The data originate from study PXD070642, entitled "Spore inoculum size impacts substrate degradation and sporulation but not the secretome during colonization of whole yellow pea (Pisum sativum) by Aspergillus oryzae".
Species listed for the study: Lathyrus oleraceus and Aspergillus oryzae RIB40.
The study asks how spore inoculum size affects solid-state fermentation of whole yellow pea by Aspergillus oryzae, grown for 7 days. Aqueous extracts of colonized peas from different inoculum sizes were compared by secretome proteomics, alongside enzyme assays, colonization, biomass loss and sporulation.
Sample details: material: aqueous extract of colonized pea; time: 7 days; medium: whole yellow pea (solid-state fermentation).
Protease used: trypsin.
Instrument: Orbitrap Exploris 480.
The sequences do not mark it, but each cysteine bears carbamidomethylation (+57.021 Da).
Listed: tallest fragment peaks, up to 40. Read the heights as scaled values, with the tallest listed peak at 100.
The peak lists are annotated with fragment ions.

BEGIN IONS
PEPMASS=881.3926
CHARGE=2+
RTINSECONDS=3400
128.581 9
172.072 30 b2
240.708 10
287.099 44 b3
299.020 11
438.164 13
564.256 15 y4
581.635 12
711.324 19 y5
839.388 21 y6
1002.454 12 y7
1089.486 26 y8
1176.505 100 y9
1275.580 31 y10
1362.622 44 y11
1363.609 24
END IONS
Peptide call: NGDLSVSSYQFGW[+31.9898]NR
How sure: 85%
Mods: dioxidation on W13; Chemical formula: C76H108N22O27; Calculated monoisotopic mass: 1760.7754 Da; Share of listed intensity explained: 81%; Bond coverage: 10 of 14; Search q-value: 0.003; From protein: Probable arabinan endo-1,5-alpha-L-arabinosidase C (abnC, Q2U1X8); Position in protein: 293-307; Neutral mass: 1760.771 Da; Residues whose order the peaks leave open: N1-G2, G12-R15